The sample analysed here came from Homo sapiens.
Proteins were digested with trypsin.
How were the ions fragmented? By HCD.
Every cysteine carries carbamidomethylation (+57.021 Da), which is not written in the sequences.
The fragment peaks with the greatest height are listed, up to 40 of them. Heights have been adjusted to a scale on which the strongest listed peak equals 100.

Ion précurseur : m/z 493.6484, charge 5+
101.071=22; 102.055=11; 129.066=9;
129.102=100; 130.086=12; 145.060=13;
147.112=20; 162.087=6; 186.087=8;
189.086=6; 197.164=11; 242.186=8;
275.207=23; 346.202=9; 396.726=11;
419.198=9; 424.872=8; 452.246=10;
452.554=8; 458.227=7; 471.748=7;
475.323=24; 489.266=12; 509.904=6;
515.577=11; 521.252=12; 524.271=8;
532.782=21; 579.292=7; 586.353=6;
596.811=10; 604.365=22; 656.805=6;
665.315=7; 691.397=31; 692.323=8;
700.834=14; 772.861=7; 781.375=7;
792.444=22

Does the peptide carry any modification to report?
Yes, the peptide bears deamidation on N11.

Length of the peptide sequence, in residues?
Peptide length = 23 residues.

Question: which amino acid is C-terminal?
K = lysine.

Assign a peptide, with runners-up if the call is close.
- KIEGKDEKNDN[Deamidated]GASGQTSESIKK (95%)

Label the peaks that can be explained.
129.102 → y1-H2O
691.397 → y6
475.323 → y4
275.207 → y2
792.444 → y7
101.071 → Q immonium
604.365 → y5
532.782 → y10++
147.112 → y1
700.834 → b13++
145.060 → SG internal
130.086 → y1-NH3
489.266 → y9++
515.577 → b15+++
396.726 → y7++
102.055 → E immonium
452.246 → y8-NH3++
596.811 → y12++
129.066 → GA internal
346.202 → y6++
524.271 → y10-NH3++
424.872 → b11+++
186.087 → GQ internal
242.186 → b2
692.323 → b13-NH3++
772.861 → b15++
665.315 → b12++
579.292 → b10++
656.805 → b12-NH3++
586.353 → y5-H2O
189.086 → TS internal